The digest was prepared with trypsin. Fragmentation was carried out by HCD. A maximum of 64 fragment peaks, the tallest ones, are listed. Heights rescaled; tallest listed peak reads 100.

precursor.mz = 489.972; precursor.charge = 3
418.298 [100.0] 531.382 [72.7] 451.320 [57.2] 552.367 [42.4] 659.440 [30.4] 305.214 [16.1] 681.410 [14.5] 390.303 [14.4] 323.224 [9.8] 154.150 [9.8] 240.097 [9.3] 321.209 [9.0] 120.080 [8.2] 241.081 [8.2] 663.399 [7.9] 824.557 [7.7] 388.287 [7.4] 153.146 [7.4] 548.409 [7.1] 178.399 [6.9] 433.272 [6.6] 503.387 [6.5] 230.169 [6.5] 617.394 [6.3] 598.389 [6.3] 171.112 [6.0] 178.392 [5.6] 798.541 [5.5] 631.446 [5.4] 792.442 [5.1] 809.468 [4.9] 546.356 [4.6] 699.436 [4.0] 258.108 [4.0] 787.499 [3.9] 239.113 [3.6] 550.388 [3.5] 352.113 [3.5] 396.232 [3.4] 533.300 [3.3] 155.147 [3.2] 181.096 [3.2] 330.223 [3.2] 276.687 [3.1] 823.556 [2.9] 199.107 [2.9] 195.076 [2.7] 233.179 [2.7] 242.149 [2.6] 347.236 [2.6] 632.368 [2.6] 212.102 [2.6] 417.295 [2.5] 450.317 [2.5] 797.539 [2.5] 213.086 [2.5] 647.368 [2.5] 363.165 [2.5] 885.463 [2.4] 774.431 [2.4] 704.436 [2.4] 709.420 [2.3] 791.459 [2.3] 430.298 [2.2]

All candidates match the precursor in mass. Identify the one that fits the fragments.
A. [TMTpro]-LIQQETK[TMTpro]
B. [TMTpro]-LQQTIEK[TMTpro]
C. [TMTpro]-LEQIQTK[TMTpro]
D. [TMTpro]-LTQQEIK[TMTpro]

Option A.

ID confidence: 0.99
What each peak is: y1 451.320 | y2 552.367 | y2^2 276.687 | y3 681.410 | y4 809.468 | b1 418.298 | b2 531.382 | b3 659.440 | b4 787.499 | y3-H2O 663.399 | y4-H2O 791.459 | y4-NH3 792.442 | y4-H2O^2 396.232 | a1 390.303 | a2 503.387 | a3 631.446 | int QE-H2O 240.097 | int IQ 242.149 | int QE 258.108 | intact tag 305.214